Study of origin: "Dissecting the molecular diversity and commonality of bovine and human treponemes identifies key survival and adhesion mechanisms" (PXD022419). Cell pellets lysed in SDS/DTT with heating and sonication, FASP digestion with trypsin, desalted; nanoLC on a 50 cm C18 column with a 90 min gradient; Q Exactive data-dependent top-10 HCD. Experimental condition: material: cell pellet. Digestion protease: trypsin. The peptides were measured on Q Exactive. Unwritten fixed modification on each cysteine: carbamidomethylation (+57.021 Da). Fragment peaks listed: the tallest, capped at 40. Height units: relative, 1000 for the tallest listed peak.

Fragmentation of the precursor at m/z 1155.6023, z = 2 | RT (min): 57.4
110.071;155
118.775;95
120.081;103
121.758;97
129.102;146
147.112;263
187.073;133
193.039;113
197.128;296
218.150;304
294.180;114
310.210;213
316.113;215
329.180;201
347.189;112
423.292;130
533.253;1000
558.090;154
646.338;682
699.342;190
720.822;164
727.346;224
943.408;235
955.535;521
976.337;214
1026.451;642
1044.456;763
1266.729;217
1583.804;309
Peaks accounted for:
- y1, 147.112
- y2, 218.150
- y3, 347.189
- y5, 533.253
- y6, 646.338
- y9, 955.535
- y12, 1266.729
- b7, 727.346
- b9, 943.408
- b10, 1044.456
- y1-H2O, 129.102
- y3-H2O, 329.180
- b10-H2O, 1026.451
- internal PV, 197.128
- internal PVI, 310.210
- internal GEE, 316.113
- internal PVII, 423.292
- imm(H), 110.071
- imm(F), 120.081
Potential peptides:
1. LGFNTGHSETPITPVIIGEEAK | 90%
Chemical formula: C103H164N26O34
Mass error: -0.1 ppm
Share of listed intensity explained: 80%
Bonds covered: 9 of 21
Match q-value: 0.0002
Neutral mass: 2309.190 Da
Stretches of unproven order: L1-H7, S8-E9, P11-T13, P14-I16, G18-E19